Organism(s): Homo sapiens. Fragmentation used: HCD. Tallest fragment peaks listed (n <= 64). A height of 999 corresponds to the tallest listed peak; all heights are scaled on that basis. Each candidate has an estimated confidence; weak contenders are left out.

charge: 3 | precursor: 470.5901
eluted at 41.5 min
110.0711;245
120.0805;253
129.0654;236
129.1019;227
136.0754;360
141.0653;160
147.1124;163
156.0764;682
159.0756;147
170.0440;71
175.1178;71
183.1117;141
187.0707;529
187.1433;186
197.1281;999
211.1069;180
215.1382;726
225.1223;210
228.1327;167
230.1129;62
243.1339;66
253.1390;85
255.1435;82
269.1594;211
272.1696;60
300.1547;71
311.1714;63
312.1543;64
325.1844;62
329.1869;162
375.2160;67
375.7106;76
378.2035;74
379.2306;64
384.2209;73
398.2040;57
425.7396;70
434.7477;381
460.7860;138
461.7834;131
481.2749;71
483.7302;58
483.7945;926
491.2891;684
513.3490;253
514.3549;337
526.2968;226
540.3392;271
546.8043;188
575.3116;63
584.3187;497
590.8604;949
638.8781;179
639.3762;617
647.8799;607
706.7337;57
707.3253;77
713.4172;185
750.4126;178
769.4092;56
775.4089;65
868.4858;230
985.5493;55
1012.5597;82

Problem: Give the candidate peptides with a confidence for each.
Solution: EIGELTQLKELH, probability 99%

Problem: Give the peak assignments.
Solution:
110.0711,immonium H
156.0764,y1
215.1382,a2
225.1223,b2-18
243.1339,b2
255.1435,y4-17^2
269.1594,y2
300.1547,b3
375.2160,y6-18^2
375.7106,y6-17^2
384.2209,y6^2
398.2040,y3
425.7396,y7-18^2
434.7477,y7^2
491.2891,y8^2
526.2968,y4
546.8043,y9-18^2
575.3116,y10-18^2
584.3187,y10^2
639.3762,y5
750.4126,y6-17
868.4858,y7
1012.5597,b9

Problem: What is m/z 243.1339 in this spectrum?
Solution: The peak at m/z 243.1339 is assigned to b2, which represents the first 2 residues (EI), charge 1+.

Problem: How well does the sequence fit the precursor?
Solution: The theoretical value, m/z 470.5927, yields a relative error of -5.5 ppm.

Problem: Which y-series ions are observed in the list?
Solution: y1, y2, y3, y4, y5, y6, y7, y8 and y10.

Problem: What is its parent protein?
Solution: Ras suppressor protein 1 (RSU1, Q15404), residues 175 to 186.